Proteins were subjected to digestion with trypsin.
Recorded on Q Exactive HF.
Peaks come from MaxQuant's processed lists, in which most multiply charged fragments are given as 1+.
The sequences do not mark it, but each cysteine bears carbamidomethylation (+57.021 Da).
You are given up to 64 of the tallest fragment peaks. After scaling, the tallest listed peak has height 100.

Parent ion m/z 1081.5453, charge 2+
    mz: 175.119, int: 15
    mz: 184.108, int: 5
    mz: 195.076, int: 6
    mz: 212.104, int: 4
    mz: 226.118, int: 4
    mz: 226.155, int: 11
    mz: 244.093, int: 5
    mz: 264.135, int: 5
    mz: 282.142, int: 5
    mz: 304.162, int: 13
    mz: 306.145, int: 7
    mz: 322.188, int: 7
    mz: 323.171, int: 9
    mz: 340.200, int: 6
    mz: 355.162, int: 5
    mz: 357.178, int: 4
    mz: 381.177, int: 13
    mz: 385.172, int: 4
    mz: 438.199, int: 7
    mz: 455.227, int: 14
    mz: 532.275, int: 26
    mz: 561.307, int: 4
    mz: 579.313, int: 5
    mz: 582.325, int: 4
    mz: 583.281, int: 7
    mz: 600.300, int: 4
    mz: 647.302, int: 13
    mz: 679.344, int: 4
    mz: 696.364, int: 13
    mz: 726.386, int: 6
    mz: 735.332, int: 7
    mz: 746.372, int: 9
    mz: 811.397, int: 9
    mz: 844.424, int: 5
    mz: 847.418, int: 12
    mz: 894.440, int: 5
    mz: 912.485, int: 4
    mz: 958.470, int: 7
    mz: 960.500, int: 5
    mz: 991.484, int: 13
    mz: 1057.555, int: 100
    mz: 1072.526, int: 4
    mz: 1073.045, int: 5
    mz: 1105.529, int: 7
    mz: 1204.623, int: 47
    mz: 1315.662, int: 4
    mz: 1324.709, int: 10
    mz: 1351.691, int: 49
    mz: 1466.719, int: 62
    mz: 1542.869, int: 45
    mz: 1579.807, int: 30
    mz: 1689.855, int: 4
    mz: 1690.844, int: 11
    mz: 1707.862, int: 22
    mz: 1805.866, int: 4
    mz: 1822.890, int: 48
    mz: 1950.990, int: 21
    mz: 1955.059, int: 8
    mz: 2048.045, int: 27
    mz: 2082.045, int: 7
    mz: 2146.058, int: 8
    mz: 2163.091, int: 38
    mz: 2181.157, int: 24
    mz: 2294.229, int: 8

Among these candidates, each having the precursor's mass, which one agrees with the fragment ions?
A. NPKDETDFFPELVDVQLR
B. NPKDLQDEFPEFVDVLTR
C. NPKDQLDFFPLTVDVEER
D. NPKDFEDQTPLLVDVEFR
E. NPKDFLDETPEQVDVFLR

Option C. b and y ion matches: 8 for A, 12 for B, 25 for C, 9 for D and 8 for E.

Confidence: 0.99
Peak annotations:
| m/z | ion |
|---|---|
| 175.12 | y1 |
| 184.11 | a2 |
| 195.08 | b2-17 |
| 212.10 | b2 |
| 226.16 | internal PK |
| 244.09 | internal DQ |
| 304.16 | y2 |
| 322.19 | b3-18 |
| 323.17 | b3-17 |
| 340.20 | b3 |
| 357.18 | internal DQL |
| 438.20 | b4-17 |
| 455.23 | b4 |
| 532.28 | y4 |
| 582.33 | internal PKDQL |
| 583.28 | b5 |
| 647.30 | y5 |
| 679.34 | b6-17 |
| 696.36 | b6 |
| 746.37 | y6 |
| 811.40 | b7 |
| 847.42 | y7 |
| 958.47 | b8 |
| 960.50 | y8 |
| 1057.56 | y9 |
| 1072.53 | p-18^2 |
| 1073.05 | p-17^2 |
| 1105.53 | b9 |
| 1204.62 | y10 |
| 1315.66 | b11 |
| 1351.69 | y11 |
| 1466.72 | y12 |
| 1579.81 | y13 |
| 1689.86 | y14-18 |
| 1690.84 | y14-17 |
| 1707.86 | y14 |
| 1805.87 | y15-17 |
| 1822.89 | y15 |
| 1950.99 | y16 |
| 2048.05 | y17 |